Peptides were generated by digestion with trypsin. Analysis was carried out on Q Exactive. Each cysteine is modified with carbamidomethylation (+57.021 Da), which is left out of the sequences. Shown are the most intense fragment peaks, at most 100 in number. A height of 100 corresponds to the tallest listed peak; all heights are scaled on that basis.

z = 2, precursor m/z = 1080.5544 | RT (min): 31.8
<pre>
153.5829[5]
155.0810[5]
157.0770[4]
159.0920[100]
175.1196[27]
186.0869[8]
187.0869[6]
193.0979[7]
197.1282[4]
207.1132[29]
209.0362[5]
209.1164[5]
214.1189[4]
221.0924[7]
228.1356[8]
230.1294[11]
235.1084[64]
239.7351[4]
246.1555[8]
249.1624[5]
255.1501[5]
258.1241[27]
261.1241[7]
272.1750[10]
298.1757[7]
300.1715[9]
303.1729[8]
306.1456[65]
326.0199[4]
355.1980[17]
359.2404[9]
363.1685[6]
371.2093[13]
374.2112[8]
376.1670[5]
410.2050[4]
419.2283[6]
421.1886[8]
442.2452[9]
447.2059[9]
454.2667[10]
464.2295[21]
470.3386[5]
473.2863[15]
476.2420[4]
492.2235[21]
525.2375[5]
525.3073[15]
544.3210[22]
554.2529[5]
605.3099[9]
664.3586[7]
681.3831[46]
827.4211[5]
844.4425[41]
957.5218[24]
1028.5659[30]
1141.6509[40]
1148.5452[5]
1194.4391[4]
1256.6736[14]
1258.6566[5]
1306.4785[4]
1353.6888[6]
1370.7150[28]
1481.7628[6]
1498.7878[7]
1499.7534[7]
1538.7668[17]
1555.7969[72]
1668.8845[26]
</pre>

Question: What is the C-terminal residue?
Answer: It is arginine (R).

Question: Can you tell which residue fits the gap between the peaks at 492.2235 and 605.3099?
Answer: Gap: 113.0864 | Match: leucine or isoleucine (L/I) | Residue mass: 113.0841

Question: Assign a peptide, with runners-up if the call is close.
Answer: AYAWLGQNDLALYHANLAR, probability 0.99

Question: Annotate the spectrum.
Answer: 159.09: imm W | 1555.80: y14 | 306.15: b3 | 235.11: b2 | 681.38: y6 | 844.44: y7 | 1141.65: y10 | 1028.57: y9 | 207.11: a2 | 1370.72: y12 | 175.12: y1 | 258.12: internal-AW | 1668.88: y15 | 957.52: y8 | 544.32: y5 | 464.23: a4 | 492.22: b4 | 1538.77: y14-NH3 | 473.29: y4 | 1256.67: y11 | 371.21: internal-AWL | 230.13: internal-AW-CO | 272.18: internal-WL-CO | 300.17: internal-WL | 605.31: b5 | 359.24: y3 | 228.14: internal-NL | 186.09: internal-GQ | 246.16: y2 | 421.19: internal-YAW | 664.36: y6-NH3 | 1498.79: y13 | 1353.69: y12-NH3 | 1481.76: y13-NH3 | 827.42: y7-NH3